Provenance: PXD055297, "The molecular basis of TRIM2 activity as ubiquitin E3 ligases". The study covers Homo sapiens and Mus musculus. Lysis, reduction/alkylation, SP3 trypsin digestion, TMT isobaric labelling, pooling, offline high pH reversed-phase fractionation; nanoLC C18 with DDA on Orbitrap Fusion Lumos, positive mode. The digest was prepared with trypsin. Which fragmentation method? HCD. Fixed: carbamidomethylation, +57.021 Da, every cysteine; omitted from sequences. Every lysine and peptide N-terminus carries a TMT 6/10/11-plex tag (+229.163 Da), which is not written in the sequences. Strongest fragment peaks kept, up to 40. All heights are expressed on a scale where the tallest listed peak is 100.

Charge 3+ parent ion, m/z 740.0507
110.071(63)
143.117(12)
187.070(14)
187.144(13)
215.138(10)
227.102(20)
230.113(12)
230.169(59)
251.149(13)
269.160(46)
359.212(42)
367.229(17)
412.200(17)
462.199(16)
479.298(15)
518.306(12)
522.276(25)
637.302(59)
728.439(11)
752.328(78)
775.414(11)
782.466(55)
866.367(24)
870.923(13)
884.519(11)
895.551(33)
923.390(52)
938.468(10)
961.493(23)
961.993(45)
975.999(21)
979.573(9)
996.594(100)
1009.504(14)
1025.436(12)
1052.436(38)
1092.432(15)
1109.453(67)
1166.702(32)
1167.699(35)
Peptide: EYDDNGEGITIFRPLHL - almost certain
Modified residues: only the fixed ones
Formula: C97[13C]4H153N24[15N]O31
Explained intensity: 77%
Backbone bonds with an ion: 13 of 16
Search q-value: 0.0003
Observed mass: 2217.130 Da
Residues the ladder does not order: F12-R13, P14-L15, H16-L17
Fragment assignments: 269.160 y2+, 479.298 y4+, 782.466 y6+, 895.551 y7+, 996.594 y8+, 1166.702 y10+, 359.212 b1+, 522.276 b2+, 637.302 b3+, 752.328 b4+, 866.367 b5+, 923.390 b6+, 1052.436 b7+, 1109.453 b8+, 251.149 y2-H2O+, 979.573 y8-NH3+, 1092.432 b8-NH3+, 187.070 internal GE, 187.144 internal IT-CO, 215.138 internal IT, 518.306 internal TIFR, 110.071 Imm-H, 230.169 tag ion, 1167.699 y10+ isotope